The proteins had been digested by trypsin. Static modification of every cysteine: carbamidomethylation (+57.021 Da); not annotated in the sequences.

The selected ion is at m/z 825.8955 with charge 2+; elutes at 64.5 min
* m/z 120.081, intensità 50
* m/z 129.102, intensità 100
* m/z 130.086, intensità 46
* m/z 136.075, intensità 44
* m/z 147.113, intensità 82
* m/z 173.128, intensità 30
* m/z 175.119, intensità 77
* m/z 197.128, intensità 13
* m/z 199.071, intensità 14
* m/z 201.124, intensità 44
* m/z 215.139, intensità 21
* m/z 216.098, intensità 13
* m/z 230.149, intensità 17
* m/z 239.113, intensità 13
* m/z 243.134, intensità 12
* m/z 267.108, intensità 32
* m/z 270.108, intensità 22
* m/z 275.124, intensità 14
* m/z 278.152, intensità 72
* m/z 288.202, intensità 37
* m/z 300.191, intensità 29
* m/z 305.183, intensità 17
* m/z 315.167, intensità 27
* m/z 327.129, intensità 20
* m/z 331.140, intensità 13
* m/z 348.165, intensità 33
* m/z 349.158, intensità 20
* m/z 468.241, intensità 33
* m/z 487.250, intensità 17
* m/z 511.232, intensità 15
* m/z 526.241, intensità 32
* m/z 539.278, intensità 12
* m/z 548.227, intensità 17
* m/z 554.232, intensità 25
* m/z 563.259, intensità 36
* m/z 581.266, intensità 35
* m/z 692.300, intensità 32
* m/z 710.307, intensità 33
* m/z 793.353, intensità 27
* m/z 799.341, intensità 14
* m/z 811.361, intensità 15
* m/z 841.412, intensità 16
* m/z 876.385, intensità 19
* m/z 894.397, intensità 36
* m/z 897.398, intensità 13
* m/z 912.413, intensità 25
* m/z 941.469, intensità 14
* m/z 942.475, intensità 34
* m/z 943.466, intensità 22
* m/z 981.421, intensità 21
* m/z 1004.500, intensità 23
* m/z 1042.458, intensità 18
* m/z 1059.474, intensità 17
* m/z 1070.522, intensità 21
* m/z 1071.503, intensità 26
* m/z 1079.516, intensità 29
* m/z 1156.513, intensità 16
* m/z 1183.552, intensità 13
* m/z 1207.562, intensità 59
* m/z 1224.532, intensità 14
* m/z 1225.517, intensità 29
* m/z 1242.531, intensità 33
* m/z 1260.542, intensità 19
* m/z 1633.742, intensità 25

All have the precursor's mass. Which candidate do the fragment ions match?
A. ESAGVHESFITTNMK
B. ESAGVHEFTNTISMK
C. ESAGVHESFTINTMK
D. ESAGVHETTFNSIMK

ESAGVHETTFNSIMK, labeled D. b and y ions that find a matching peak: 7 for A, 7 for B, 7 for C and 11 for D.

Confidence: almost certain
Matched peaks: 120.081 immonium F; 129.102 y1-H2O+; 130.086 y1-NH3+; 147.113 y1+; 173.128 SI-CO internal; 199.071 b2-H2O+; 201.124 SI internal; 216.098 SAG internal; 239.113 HE-CO internal; 267.108 HE internal; 270.108 b3-H2O+; 278.152 y2+; 315.167 NSI internal; 327.129 b4-H2O+; 563.259 b6-H2O+; 581.266 b6+; 692.300 b7-H2O+; 710.307 b7+; 793.353 b8-H2O+; 811.361 b8+; 894.397 b9-H2O+; 912.413 b9+; 941.469 y8+; 1059.474 b10+; 1070.522 y9+; 1156.513 b11-NH3+; 1207.562 y10+; 1242.531 b12-H2O+; 1260.542 b12+